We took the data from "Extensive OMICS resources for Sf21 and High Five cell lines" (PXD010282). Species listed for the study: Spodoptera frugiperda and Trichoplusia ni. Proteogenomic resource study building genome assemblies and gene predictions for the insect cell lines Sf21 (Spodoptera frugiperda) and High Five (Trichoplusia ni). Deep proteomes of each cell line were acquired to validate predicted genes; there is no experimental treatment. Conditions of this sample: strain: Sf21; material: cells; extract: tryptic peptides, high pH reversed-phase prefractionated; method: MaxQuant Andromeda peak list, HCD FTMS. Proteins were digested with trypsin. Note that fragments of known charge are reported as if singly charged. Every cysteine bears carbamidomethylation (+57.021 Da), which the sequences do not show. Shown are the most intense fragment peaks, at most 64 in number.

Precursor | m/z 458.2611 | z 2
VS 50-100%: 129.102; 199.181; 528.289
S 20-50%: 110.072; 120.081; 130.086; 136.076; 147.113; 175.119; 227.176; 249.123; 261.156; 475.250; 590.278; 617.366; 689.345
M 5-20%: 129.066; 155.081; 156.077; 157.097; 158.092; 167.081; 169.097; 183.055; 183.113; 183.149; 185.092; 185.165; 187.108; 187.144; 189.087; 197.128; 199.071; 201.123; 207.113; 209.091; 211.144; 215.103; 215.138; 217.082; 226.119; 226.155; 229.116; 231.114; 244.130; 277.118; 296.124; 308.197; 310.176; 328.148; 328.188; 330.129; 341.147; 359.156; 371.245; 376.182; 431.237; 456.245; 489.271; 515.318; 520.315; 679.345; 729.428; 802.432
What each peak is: 147.113 is y1, 261.156 is y2, 376.182 is y3, 475.250 is y4, 590.278 is y5, 689.345 is y6, 802.432 is y7, 227.176 is b2, 129.102 is y1-H2O, 130.086 is y1-NH3, 244.130 is y2-NH3, 359.156 is y3-NH3, 199.181 is a2, 328.188 is internal LVD, 330.129 is internal DVD
Suggested sequence: ILVDVDNK, 99%
Modifications: none
Chemical formula: C40H70N10O14
Explained intensity: 40%
Cleavages seen: 7 of 7
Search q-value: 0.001